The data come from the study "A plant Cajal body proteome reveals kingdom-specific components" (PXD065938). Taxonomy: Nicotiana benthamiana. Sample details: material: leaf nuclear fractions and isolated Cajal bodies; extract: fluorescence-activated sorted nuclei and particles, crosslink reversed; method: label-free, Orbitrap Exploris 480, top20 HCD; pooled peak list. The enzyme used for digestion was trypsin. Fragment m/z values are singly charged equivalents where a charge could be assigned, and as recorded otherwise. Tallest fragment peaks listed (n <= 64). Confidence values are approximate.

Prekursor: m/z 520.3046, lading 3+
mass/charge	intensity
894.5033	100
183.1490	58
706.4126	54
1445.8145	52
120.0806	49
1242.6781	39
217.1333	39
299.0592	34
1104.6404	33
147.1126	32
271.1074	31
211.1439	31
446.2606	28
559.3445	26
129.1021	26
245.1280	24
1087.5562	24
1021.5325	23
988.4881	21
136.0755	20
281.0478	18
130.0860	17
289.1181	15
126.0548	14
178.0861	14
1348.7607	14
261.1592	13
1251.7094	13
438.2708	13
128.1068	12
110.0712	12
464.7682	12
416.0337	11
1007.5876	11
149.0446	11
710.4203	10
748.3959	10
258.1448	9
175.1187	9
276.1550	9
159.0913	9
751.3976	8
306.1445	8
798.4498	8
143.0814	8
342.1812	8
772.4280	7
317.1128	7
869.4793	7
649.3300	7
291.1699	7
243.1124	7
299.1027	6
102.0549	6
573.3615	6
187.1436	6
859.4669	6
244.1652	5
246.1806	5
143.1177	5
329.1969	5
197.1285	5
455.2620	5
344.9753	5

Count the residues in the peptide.
14 amino acid residues.

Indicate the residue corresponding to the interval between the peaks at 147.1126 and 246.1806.
It works out to 99.0680, which fits valine (V) (residue mass 99.0684).

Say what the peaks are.
110.07 [imm. H], 120.08 [imm. F], 129.10 [y1-H2O], 130.09 [y1-NH3], 147.11 [y1], 183.15 [a2], 211.14 [b2], 246.18 [y2], 342.18 [int PPF], 455.26 [b4], 573.36 [y5], 649.33 [int PSHDVI], 710.42 [y6], 894.50 [y8], 1007.59 [y9], 1104.64 [y10], 1251.71 [y11], 1348.76 [y12], 1445.81 [y13]

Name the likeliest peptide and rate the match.
LPPFPLPSHDVIVK (confident, 99%)

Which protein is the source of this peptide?
DNA (cytosine-5-)-methyltransferase (LOC104233873, A0A1U7X0F9, Nicotiana sylvestris), residues 481 to 494; number of other genes with the same peptide: 4.

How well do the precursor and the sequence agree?
With a calculated m/z of 520.3046, the error comes to 0.0 ppm.

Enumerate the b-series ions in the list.
b2 and b4.

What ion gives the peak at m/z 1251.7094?
The peak at m/z 1251.7094 is assigned to y11, which represents the last 11 residues (FPLPSHDVIVK), charge 1+.